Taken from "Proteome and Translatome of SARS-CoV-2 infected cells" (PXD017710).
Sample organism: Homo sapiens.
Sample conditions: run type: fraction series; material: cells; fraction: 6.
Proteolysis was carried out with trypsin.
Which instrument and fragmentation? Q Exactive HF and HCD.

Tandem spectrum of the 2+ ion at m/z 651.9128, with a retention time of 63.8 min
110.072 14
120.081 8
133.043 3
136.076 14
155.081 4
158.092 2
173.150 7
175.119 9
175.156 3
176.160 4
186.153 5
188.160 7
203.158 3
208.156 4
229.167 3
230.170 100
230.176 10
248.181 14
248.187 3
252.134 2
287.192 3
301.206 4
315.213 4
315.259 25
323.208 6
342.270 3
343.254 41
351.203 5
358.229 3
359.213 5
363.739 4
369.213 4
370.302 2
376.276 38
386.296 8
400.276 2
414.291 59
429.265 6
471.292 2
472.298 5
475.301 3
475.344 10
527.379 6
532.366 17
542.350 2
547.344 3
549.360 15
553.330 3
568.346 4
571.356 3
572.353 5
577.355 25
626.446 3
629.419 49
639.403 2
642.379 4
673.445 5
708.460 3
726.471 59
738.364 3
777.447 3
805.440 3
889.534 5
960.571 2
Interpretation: [TMT6plex]-IAYPPGVK[TMT6plex], probability 99%
Mods: a TMT 6/10/11-plex tag on the N-terminus and a TMT 6/10/11-plex tag on K8
Formula: C57[13C]8H105N11[15N]2O14
Theoretical neutral mass: 1301.8113 Da
Precursor mass error: -0.2 ppm
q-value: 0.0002
Protein match: Sister chromatid cohesion protein PDS5 homolog A (PDS5A, Q29RF7)
Location: 23-30
Measured neutral mass: 1301.811 Da
Residues the ladder does not order: none
Marked peaks:
| m/z | ion |
|---|---|
| 376.28 | y1 |
| 475.34 | y2 |
| 532.37 | y3 |
| 629.42 | y4 |
| 315.21 | y4++ |
| 726.47 | y5 |
| 363.74 | y5++ |
| 889.53 | y6 |
| 960.57 | y7 |
| 343.25 | b1 |
| 414.29 | b2 |
| 577.36 | b3 |
| 315.26 | a1 |
| 386.30 | a2 |
| 549.36 | a3 |
| 155.08 | int PG |
| 252.13 | int PPG |
| 351.20 | int PPGV |
| 136.08 | imm Y |
| 230.17 | intact tag |